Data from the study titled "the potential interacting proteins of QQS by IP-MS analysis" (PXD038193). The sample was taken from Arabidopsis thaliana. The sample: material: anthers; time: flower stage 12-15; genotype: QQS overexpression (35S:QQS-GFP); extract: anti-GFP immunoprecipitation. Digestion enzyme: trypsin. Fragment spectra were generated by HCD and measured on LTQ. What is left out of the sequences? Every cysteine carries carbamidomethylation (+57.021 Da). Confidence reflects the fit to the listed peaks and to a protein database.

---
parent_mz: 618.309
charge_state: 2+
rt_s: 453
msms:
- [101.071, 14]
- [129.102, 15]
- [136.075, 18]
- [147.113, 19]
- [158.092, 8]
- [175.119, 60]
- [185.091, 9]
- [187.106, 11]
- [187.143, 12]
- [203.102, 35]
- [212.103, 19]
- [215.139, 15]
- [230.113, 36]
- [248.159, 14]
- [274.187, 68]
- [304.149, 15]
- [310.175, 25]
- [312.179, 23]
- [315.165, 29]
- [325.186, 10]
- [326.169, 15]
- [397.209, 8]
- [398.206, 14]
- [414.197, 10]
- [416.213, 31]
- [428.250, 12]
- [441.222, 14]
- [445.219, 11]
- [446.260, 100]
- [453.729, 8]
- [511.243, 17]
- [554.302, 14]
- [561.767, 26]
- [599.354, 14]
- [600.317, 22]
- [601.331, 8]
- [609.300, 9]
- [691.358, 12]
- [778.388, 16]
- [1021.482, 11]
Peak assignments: 175.119: y1, 561.767: y9^2, 312.179: y2, 511.243: y8^2, 778.388: y6, 215.139: b2, 101.071: Q immonium, 554.302: y4, 398.206: b7^2, 441.222: y3, 691.358: y5, 187.143: a2, 445.219: y7-NH3^2, 1021.482: y8, 609.300: prec-H2O^2, 158.092: y1-NH3, 453.729: y7^2
Ranked matches: {"LTDQSHIEHR": 0.99}
Molecular formula: C51H82N18O18
Calculated monoisotopic mass: 1234.6054 Da
Order not shown by the fragments: none